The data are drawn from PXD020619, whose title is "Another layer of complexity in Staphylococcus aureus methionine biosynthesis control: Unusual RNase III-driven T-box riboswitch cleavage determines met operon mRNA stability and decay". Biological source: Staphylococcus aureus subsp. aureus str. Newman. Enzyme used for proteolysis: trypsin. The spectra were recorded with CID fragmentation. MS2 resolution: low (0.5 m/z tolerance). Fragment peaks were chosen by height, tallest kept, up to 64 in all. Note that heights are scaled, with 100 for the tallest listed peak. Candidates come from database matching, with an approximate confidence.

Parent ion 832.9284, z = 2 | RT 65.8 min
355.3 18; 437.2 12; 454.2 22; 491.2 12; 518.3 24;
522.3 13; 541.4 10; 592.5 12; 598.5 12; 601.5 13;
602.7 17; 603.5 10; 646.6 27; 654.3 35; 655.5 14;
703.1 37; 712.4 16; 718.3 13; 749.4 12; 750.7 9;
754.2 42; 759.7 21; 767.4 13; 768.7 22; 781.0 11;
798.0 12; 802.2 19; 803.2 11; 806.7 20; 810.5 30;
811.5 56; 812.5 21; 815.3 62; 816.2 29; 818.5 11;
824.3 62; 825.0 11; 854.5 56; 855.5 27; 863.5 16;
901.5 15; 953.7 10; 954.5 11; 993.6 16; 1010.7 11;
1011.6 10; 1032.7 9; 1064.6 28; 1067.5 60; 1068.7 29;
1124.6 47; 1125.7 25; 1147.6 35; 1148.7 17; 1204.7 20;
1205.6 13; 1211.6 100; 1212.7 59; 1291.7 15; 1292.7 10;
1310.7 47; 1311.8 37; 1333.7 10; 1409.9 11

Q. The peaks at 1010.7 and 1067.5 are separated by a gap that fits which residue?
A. The interval measures 56.8 and matches glycine (G), residue mass 57.0.

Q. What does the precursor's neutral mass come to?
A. A neutral mass of 1663.842 Da follows from (m/z − 1.00728) × 2.

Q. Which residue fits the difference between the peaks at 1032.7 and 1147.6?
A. It works out to 114.9, which fits aspartate (D) (residue mass 115.0).

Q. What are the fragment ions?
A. 518.3 -> y(5); 863.5 -> y(8); 1010.7 -> y(9); 1067.5 -> y(10); 1291.7 -> y(12); 646.6 -> y(12)++; 703.1 -> y(13)++; 598.5 -> b(5); 901.5 -> b(8); 1032.7 -> b(9); 1147.6 -> b(10); 1333.7 -> b(12); 1204.7 -> y(11) or b(11); 824.3 -> parent-H2O++; 1068.7 -> y(10) M+1; 1148.7 -> b(10) M+1; 1292.7 -> y(12) M+1

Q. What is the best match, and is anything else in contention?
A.
1. FLLSHGFVMDGEGKK (prob. 99%)

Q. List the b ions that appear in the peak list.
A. b5, b8, b9, b10 and b12.

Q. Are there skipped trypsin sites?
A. Number missed: 1, directly after K14.

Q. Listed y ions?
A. y5, y8, y9, y10, y12 and y13.

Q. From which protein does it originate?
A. Isoleucine--tRNA ligase (ileS, A6QG93), residues 581 to 595.